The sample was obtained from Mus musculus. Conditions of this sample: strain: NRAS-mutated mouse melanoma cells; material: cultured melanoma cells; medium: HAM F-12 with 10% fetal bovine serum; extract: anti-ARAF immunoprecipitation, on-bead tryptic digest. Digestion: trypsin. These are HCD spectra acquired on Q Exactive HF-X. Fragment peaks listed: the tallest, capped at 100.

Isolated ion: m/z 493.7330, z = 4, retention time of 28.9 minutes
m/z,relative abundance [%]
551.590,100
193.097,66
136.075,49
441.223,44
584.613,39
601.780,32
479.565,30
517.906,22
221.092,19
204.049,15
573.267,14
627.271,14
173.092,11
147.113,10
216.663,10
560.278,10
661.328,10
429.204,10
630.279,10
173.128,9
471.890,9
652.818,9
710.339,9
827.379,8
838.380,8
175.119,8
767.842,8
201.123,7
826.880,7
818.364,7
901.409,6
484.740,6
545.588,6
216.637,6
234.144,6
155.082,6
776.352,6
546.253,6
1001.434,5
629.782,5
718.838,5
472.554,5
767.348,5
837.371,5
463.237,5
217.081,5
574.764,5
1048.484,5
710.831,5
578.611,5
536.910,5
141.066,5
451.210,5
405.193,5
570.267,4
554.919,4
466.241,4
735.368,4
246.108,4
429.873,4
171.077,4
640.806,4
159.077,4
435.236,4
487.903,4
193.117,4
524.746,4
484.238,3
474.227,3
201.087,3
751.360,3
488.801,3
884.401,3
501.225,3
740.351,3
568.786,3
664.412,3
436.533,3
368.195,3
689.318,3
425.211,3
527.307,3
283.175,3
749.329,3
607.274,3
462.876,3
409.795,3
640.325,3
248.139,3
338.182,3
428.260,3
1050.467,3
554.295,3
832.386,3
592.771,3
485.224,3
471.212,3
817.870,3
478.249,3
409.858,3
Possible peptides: {"GYVTDDGQGMGRGSRPYR": "99%"}
Modified residues: none
Chemical formula: C81H126N28O28S
Intensity explained: 57%
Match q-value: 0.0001
Protein: Fragile X messenger ribonucleoprotein 1 (Fmr1, P35922)
Protein positions: 459-476
Taxon: Mus musculus
Observed mass: 1970.903 Da
Fragment assignments: 175.119 (y1), 338.182 (y2), 435.236 (y3), 368.195 (y6^2+), 568.786 (y10^2+), 661.328 (y12^2+), 441.223 (y12^3+), 718.838 (y13^2+), 479.565 (y13^3+), 776.352 (y14^2+), 517.906 (y14^3+), 826.880 (y15^2+), 551.590 (y15^3+), 584.613 (y16^3+), 221.092 (b2), 817.870 (b16^2+), 545.588 (b16^3+), 466.241 (y8-17^2+), 560.278 (y10-17^2+), 652.818 (y12-17^2+), 767.348 (y14-18^2+), 767.842 (y14-17^2+), 818.364 (y15-17^2+), 193.097 (a2), 173.128 (int. VT-28), 201.123 (int. VT), 217.081 (int. TD), 136.075 (immonium Y), 827.379 (y15^2+ iso1)